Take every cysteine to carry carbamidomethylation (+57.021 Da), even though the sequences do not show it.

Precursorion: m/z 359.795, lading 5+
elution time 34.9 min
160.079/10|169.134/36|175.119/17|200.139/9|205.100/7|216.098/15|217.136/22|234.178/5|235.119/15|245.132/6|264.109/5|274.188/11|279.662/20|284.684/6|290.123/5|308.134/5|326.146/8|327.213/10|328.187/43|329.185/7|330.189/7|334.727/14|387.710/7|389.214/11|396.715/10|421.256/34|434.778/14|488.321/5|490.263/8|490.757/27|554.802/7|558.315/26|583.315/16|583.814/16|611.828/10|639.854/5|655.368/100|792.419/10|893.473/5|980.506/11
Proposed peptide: LMTNLK[GG]STHPHFVR (confidence 0.99)
Modifications: a diglycine remnant of ubiquitin on K6; Elemental formula: C79H127N25O21S; Calculated mass: 1793.9359 Da; Protein: Myosin-4 (Myh4, Q5SX39)
Explained peaks: 175.12: y_1, 216.10: TN internal, 217.14: a_2, 235.12: HP internal, 245.13: b_2, 274.19: y_2, 279.66: y_4 2+, 308.13: STH-H2O internal, 326.15: STH internal, 328.19: y_5 2+, 329.19: TNL internal, 396.72: y_6 2+, 421.26: y_3, 490.76: y_8 2+, 558.32: y_4, 611.83: y_9 2+, 655.37: y_5, 792.42: y_6, 893.47: y_7, 980.51: y_8

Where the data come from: The sample originates from Mus musculus. Tibialis anterior muscles pooled per group (3-6 mice), proteins extracted and trypsin digested, diGly (K-ε-GG) peptides enriched with the PTMScan Ubiquitin Remnant Motif kit, LC-MS/MS on Orbitrap Fusion Lumos. Recorded for this sample: material: tibialis anterior muscle (pooled); extract: diGly (K-ε-GG) ubiquitin remnant peptide enrichment. Peptides were produced with trypsin as the protease. Recorded with HCD fragmentation (instrument: Orbitrap Fusion Lumos).